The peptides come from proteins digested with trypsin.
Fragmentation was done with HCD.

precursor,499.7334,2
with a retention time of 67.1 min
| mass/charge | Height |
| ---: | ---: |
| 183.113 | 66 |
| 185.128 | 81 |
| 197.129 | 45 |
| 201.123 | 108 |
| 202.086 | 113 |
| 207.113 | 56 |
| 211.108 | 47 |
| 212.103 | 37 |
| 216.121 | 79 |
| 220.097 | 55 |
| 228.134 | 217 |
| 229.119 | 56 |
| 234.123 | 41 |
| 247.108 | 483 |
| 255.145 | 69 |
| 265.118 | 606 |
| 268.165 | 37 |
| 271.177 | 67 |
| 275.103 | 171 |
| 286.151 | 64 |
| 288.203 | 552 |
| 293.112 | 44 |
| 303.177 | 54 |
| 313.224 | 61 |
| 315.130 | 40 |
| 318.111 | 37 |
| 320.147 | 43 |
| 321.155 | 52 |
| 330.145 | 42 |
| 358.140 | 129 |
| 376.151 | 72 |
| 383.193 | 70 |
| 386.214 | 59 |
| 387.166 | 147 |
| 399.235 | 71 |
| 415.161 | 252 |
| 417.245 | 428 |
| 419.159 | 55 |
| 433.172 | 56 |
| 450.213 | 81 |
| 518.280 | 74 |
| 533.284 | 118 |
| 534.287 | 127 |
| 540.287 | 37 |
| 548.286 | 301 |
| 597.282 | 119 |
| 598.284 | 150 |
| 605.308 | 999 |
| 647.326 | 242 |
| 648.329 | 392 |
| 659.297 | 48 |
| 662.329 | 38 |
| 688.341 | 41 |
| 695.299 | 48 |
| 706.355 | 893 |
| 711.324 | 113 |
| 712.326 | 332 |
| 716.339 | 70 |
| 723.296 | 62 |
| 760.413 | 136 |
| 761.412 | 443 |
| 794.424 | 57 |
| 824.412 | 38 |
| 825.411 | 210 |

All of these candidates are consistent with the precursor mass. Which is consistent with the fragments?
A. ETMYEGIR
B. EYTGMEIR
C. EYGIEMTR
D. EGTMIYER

Candidate B: EYTGMEIR. Matched b and y ions: 1 for A, 6 for B, 3 for C and 2 for D.

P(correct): 0.99
Interpreted peaks: a2 (265.118), y2-NH3 (271.177), b2-H2O (275.103), y2 (288.203), b2 (293.112), int(GME) (318.111), b3-H2O (376.151), y3-H2O (399.235), y3 (417.245), int(TGME) (419.159), b4-H2O (433.172), y4 (548.286), y5 (605.308), y6-H2O (688.341), y6 (706.355)
Likely also present: TALNFM[Oxidation]QR (2+), giving y2 (303.177), y3 (450.213), y4 (597.282), y5 (711.324), y6 (824.412)